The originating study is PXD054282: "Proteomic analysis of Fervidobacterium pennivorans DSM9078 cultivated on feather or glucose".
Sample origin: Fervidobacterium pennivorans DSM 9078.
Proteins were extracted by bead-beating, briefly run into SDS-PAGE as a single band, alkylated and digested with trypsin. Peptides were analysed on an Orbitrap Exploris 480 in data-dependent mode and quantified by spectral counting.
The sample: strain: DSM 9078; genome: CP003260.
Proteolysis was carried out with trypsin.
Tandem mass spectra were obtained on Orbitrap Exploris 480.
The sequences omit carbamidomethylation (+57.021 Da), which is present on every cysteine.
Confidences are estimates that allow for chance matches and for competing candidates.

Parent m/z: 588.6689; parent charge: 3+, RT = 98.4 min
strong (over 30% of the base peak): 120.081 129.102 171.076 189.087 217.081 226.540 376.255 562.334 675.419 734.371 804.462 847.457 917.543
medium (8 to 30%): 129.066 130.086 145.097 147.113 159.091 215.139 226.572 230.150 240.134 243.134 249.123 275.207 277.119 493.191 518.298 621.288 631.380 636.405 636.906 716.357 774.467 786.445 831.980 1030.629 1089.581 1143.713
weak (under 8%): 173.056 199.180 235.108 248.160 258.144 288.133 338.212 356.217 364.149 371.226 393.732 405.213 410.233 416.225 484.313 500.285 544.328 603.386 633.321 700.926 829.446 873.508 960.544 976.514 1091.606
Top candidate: TDFEKLILEIWTKK
Match confidence: secure
Elemental formula: C84H134N18O23 | Monoisotopic mass: 1762.9869 Da | Precursor error: -1.2 ppm | Intensity explained: 83% | Bonds covered: 13 of 13 | Neutral mass: 1762.985 Da
Explained peaks: 147.11 is y(1) +K, 275.21 is y(2) +K, 376.26 is y(3) +T, 562.33 is y(4) +W, 675.42 is y(5) +I, 338.21 is y(5) 2+, 804.46 is y(6) +E, 917.54 is y(7) +L, 1030.63 is y(8) +I, 1143.71 is y(9) +L, 636.41 is y(10) 2+ +K, 700.93 is y(11) 2+ +E, 774.47 is y(12) 2+ +F, 831.98 is y(13) 2+ +D, 217.08 is b(2) +TD, 364.15 is b(3) +F, 493.19 is b(4) +E, 621.29 is b(5) +K, 734.37 is b(6) +L, 847.46 is b(7) +I, 960.54 is b(8) +L, 1089.58 is b(9) +E, 129.10 is y(1)-H2O, 130.09 is y(1)-NH3, 544.33 is y(4)-H2O, 786.45 is y(6)-H2O, 393.73 is y(6)-H2O 2+, 716.36 is b(6)-H2O, 829.45 is b(7)-H2O, 189.09 is a(2), 215.14 is int LE-CO, 230.15 is int TK, 240.13 is int EK-H2O, 243.13 is int LE, 249.12 is int FE-CO, 258.14 is int EK, 277.12 is int FE, 288.13 is int WT, 356.22 is int ILE, 371.23 is int EKL, 405.21 is int FEK, 484.31 is int EKLI, 518.30 is int FEKL, 120.08 is imm F, 159.09 is imm W, 636.91 is y(10) 2+ 13C